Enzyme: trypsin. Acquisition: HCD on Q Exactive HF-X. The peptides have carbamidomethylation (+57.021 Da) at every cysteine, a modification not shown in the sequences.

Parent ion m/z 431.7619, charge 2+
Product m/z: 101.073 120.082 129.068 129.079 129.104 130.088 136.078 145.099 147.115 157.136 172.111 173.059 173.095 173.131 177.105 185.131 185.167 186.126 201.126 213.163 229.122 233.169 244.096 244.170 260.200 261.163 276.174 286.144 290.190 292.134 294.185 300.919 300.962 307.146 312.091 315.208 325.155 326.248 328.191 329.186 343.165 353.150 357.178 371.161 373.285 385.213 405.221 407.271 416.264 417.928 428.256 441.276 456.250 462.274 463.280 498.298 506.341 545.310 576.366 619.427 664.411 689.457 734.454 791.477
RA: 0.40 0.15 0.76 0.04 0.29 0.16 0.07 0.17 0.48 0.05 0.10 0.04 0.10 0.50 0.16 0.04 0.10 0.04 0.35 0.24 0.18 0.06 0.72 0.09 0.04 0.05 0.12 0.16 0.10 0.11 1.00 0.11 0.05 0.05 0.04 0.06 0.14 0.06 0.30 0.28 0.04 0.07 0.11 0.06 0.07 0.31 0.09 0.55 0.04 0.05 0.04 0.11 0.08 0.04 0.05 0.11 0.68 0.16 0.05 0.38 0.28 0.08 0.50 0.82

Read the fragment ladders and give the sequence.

The precursor's neutral mass is 861.509 Da, given m/z 431.7619 and charge 2+.

y series | from C-terminus | start H2O + H+ (19.018):
y1 147.115: +128.097 = K
y2 294.185: +147.070 = F
y3 407.271: +113.086 = L/I
y5 619.427: +212.156 = a gap, perhaps L/I + V
Delta (MH+ - last y): 243.09 = a gap, perhaps D + Q, or E + N, or G + W

Reading the b ions from the N-terminus, with a proton (1.007) as the start:
b2 244.096: +243.089 = a gap, perhaps D + Q, or E + N, or G + W
b3 343.165: +99.069 = V
b4 456.250: +113.085 = L/I
Spacing between the final b ion and MH+ minus water: 388.26 = a stretch of undetermined residues

Partial sequence: <gap 243.089>VLLFK. I and L are not distinguished.

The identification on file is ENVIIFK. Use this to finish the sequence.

Gap 243.089 -> EN (243.086)
The whole peptide comes to 861.496 Da, against 861.509 measured.

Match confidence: 95%
Identified fragments:
Imm-F 120.08
y1-H2O 129.10
y1-NH3 130.09
y1 147.12
b2 244.10
y2-H2O 276.17
y2 294.19
b3-H2O 325.16
VII internal 326.25
b3 343.17
y3 407.27
a4 428.26
b4 456.25
y5 619.43